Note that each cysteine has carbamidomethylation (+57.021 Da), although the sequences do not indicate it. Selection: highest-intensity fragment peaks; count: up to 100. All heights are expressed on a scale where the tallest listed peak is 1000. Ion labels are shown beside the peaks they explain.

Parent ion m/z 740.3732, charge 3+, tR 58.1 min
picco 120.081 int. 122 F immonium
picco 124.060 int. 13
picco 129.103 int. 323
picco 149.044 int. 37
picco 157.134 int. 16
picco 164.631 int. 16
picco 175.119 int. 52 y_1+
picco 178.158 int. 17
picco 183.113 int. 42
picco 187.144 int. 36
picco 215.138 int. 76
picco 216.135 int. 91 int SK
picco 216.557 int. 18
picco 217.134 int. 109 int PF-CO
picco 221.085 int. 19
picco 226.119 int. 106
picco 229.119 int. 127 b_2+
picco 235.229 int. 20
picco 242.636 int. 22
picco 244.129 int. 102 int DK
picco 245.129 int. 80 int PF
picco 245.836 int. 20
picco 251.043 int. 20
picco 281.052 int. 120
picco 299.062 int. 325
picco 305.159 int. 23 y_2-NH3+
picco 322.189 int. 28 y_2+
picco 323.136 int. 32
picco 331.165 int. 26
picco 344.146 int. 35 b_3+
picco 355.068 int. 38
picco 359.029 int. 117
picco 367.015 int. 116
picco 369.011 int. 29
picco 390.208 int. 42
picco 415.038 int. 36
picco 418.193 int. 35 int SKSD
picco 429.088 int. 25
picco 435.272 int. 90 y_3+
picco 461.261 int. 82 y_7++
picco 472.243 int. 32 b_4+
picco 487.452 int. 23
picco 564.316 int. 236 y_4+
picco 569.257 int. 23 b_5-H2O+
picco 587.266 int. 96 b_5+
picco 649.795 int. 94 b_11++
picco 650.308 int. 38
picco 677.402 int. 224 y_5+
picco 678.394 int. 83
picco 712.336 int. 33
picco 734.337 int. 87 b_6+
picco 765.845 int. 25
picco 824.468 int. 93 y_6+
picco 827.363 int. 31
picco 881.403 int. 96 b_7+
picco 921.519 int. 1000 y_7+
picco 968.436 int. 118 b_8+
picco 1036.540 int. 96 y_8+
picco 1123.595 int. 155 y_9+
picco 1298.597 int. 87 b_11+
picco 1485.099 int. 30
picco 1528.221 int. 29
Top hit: LDDKDFFSKSDPFLEIFR - 0.99
Mods: none
Molecular formula: C104H151N23O31
Precursor error: +1.4 ppm
Share of listed intensity explained: 63%
Cleavages seen: 16 of 17
Protein's organism: Homo sapiens
Order not fixed by the main ion series: L1-D2

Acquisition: The sample under study is from Homo sapiens. The digesting enzyme was trypsin. The fragments were produced by HCD.